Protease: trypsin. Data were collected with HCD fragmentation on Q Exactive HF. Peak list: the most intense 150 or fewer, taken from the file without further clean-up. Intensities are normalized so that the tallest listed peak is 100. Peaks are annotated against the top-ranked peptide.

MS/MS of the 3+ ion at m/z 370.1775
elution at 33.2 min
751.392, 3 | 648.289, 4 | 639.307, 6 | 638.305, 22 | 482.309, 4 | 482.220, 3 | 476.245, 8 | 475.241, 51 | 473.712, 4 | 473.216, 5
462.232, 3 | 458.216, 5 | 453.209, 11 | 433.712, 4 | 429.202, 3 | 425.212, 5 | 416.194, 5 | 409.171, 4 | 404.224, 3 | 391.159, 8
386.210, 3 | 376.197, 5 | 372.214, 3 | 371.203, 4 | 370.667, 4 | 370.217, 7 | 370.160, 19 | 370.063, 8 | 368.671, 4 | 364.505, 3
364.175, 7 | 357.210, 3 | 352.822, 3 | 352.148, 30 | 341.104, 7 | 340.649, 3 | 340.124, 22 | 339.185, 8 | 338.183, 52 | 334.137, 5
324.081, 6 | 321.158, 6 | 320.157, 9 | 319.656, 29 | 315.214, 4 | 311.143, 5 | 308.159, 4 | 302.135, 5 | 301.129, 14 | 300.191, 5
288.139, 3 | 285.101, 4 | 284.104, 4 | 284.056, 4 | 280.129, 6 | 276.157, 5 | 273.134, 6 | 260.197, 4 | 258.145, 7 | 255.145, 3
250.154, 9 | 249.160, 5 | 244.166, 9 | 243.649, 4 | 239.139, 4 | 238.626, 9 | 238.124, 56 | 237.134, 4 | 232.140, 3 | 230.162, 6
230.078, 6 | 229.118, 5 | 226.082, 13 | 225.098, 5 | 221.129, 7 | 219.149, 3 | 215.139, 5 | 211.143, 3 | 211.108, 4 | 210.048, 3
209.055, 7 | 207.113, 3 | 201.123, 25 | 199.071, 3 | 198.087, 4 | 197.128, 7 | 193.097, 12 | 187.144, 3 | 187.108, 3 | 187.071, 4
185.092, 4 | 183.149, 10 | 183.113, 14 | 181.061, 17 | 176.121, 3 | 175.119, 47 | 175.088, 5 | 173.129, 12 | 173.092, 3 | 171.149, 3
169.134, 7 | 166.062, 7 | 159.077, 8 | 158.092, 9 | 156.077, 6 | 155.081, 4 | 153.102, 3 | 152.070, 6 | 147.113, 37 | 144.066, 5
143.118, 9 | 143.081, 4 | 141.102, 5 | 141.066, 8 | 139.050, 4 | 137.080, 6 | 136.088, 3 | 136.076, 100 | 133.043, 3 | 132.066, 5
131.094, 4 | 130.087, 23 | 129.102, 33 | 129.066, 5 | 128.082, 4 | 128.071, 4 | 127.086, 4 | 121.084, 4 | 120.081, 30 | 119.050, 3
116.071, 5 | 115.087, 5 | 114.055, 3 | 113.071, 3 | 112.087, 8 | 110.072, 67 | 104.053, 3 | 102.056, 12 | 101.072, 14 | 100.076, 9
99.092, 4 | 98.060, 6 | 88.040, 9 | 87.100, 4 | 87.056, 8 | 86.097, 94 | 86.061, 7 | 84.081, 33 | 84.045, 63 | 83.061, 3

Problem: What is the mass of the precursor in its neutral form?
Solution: 1107.511 Da. Working: subtract the proton mass 1.00728 from the m/z, then multiply by 3.

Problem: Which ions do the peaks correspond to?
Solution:
175.119 y1 +R
338.183 y2 +Y
475.241 y3 +H
238.124 y3^2
638.305 y4 +Y
319.656 y4^2
751.392 y5 +L
376.197 y5^2
433.712 y6^2 +D
158.092 y1-NH3
458.216 y3-NH3
311.143 y4-NH3^2
482.220 y7-NH3^2
225.098 b2-H2O
226.082 b2-NH3
340.124 b3-H2O
453.209 b4-H2O
101.072 a1
364.175 parent-H2O^3
201.123 int(DL-CO)
229.118 int(DL)
230.078 int(ND)
273.134 int(YH-CO)
301.129 int(YH)
84.045 imm. Q-NH3
86.097 imm. L/I
87.056 imm. N
88.040 imm. D
110.072 imm. H
112.087 imm. R-NH3
136.076 imm. Y
87.100 imm. L/I+i
137.080 imm. Y+i
176.121 y1+i
238.626 y3^2+i
302.135 int(YH)+i
320.157 y4^2+i
339.185 y2+i
476.245 y3+i
639.307 y4+i

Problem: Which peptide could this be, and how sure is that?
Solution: QNDLYHYR
Confidence: very strong

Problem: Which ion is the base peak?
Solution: The peak at m/z 136.076 belongs to imm. Y, i.e. the immonium ion of tyrosine.